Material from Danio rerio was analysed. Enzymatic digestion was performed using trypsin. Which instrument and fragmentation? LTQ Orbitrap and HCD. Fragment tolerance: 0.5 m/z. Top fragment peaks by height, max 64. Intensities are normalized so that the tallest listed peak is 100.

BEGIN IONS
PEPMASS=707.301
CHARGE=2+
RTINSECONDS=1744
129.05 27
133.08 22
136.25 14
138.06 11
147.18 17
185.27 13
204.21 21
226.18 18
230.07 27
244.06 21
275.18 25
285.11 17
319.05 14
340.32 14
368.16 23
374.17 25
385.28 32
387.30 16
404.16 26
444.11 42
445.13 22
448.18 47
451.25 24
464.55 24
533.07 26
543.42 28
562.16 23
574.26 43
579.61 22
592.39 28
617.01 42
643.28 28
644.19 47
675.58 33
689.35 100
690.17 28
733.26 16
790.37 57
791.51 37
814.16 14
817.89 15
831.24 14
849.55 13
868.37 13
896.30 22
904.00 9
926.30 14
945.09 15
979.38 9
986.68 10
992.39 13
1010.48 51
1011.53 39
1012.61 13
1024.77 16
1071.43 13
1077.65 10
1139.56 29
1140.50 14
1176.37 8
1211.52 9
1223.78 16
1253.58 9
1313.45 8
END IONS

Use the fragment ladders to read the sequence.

The 2+ precursor ion, m/z 707.301, has neutral mass 1412.587 Da.

From the C-terminus, the y series, with water plus one proton (19.018) as its origin:
y1 147.18: +128.16 = K/Q
y2 204.21: +57.03 = G
y3 319.05: +114.84 = D
y4 448.18: +129.13 = E
y6 689.35: +241.17 = possibly K/Q + L/I
y7 790.37: +101.02 = T
y9 1010.48: +220.11 = possibly G + Y
y10 1139.56: +129.08 = E
y11 1253.58: +114.02 = N
How far from the last y ion to MH+? 160.01 = C(+57.02)

b ladder from the N-terminus, baseline proton = 1.007:
b2 275.18: +274.17 = possibly C(+57.02) + N, or H + H
b3 404.16: +128.98 = E

What the steps support is C[+57.0215]NE[gap 220.11]T[gap 241.17]EDG(K/Q); they leave the rest open.

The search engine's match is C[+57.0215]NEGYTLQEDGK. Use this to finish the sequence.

220.11 Da is GY, whose residues add up to 220.085.
241.17 Da is LQ, whose residues add up to 241.143.
The peptide's calculated mass is 1412.588 Da.

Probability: 0.99
Fragment ions:
147.18	y1
204.21	y2
319.05	y3
448.18	y4
689.35	y6
790.37	y7
1010.48	y9
1139.56	y10
1253.58	y11
275.18	b2
404.16	b3
129.05	y1-H2O
444.11	b4-NH3
133.08	a1
690.17	y6 M+1
791.51	y7 M+1
1011.53	y9 M+1
1140.50	y10 M+1